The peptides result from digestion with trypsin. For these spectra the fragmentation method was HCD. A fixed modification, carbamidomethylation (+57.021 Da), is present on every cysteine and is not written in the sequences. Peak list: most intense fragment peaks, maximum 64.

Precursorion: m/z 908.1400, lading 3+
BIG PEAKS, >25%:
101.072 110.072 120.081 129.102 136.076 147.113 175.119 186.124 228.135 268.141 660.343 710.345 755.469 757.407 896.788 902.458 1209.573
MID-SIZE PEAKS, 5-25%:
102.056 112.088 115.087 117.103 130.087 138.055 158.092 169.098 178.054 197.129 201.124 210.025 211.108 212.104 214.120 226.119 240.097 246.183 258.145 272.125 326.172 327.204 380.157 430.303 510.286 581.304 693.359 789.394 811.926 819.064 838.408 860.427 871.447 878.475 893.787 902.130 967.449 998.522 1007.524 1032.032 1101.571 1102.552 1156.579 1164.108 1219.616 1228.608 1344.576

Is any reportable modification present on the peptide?
Yes. Present: cyclisation to pyroglutamate on the N-terminus.

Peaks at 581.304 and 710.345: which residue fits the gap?
Observed 129.041, residue mass 129.043, matched to glutamate (E).

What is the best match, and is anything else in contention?
[Gln->pyro-Glu]-QRELAEQELEKQRQLAEGTAQQR (fairly confident)

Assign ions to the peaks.
m/z 101.072: Q immonium
m/z 102.056: E immonium
m/z 112.088: R-NH3 immonium
m/z 158.092: y1-NH3
m/z 175.119: y1
m/z 268.141: b2
m/z 380.157: b3-NH3
m/z 581.304: b5
m/z 660.343: y6
m/z 693.359: y12++
m/z 710.345: b6
m/z 757.407: y13++
m/z 789.394: y7
m/z 838.408: b7
m/z 860.427: y8
m/z 878.475: y15++
m/z 902.130: p-H2O+++
m/z 902.458: p-NH3+++
m/z 967.449: b8
m/z 998.522: y17-NH3++
m/z 1032.032: b17++
m/z 1101.571: y10
m/z 1102.552: b19-NH3++
m/z 1209.573: b10
m/z 1219.616: y21-NH3++